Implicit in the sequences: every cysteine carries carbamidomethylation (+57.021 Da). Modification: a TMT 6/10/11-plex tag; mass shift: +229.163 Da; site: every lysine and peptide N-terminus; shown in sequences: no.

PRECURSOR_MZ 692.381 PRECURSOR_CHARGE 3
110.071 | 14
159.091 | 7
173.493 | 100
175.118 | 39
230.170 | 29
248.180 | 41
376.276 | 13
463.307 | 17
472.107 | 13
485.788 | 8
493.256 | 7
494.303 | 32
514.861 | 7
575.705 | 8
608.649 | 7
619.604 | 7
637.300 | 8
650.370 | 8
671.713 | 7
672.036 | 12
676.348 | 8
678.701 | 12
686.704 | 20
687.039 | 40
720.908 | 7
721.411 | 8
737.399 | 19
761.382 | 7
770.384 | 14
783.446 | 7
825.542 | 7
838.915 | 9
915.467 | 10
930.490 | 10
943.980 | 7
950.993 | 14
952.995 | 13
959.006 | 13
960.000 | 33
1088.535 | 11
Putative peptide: RKEDEVEEWQLR
Match confidence: fairly high, 90%
Next best: none
Mods: only the fixed ones
Formula: C85[13C]8H149N23[15N]2O28
Calculated monoisotopic mass: 2074.1213 Da
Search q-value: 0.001
Residues whose order the peaks leave open: R1-D4, E5-E8, W9-L11
Assignments:
ion	m/z
prec-NH3+++ isotope	687.04
y1	175.12
b4++	494.30
whole tag	230.17
prec-NH3+++	686.70
b8++	737.40
y8	1088.54
b4-NH3++	485.79
imm W	159.09

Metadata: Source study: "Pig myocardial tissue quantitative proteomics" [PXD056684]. Organism of origin: Sus scrofa domesticus. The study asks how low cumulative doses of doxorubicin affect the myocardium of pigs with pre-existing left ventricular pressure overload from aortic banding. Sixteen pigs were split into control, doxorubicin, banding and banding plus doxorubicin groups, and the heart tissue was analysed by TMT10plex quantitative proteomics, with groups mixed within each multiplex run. Sample details: strain: Large White; material: myocardial tissue. Protein digestion was performed with trypsin. Setup: Orbitrap Fusion, HCD.